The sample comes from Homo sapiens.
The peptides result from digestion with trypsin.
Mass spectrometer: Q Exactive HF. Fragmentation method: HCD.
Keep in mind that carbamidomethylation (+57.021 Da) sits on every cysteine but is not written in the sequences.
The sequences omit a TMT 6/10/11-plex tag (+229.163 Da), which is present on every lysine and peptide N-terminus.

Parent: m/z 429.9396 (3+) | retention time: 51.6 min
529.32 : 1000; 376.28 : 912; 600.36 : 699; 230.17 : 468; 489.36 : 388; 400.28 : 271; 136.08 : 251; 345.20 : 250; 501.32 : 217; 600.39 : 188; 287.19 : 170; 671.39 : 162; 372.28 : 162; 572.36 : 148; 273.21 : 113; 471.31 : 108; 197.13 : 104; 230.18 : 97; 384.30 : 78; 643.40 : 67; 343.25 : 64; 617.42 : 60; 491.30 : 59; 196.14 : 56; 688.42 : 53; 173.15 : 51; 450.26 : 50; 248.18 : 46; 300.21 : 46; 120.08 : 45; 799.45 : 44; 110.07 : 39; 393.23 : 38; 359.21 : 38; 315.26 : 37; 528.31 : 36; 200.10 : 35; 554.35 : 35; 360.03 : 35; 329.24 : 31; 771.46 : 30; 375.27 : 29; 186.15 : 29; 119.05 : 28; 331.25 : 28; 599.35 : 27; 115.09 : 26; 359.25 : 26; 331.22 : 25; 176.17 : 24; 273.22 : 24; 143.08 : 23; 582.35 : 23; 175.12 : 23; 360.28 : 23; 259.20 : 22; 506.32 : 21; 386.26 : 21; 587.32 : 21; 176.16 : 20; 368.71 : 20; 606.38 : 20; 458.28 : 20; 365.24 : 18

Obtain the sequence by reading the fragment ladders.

With m/z 429.9396 and charge 3+, the precursor has a neutral mass of 1286.797 Da.

From a start of water plus a proton (19.018), the y ions read from the C-terminal end:
y1 376.28: +357.26 = K(+229.16)
y2 489.36: +113.08 = L/I
y3 617.42: +128.06 = Q
Mass difference, last y ion to MH+: 670.38 = a stretch of undetermined residues

We read the b series from the N-terminus, starting from a proton (1.007):
b1 287.19: +286.18 = G with the terminal +229.16
b2 400.28: +113.09 = L/I
b3 529.32: +129.04 = E
b4 600.36: +71.04 = A
b5 671.39: +71.03 = A
b6 799.45: +128.06 = Q
Step from the final b ion to the whole peptide (MH+ - H2O): 470.34 = possibly K(+229.16) + L/I

This spectrum was matched to GLEAAQIK, which has a computed mass of 1286.796 Da. Caveat: nothing in these steps tells L from I.

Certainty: 99%
Annotated peaks: y1 = 376.28; y2 = 489.36; y3 = 617.42; b1 = 287.19; b2 = 400.28; b3 = 529.32; b4 = 600.36; b5 = 671.39; b6 = 799.45; y1-NH3 = 359.25; y3-NH3 = 600.39; b4-H2O = 582.35; a1 = 259.20; a2 = 372.28; a3 = 501.32; a4 = 572.36; a5 = 643.40; a6 = 771.46; internal AA-CO = 115.09; internal AA = 143.08; internal AQ = 200.10; tag ion = 230.17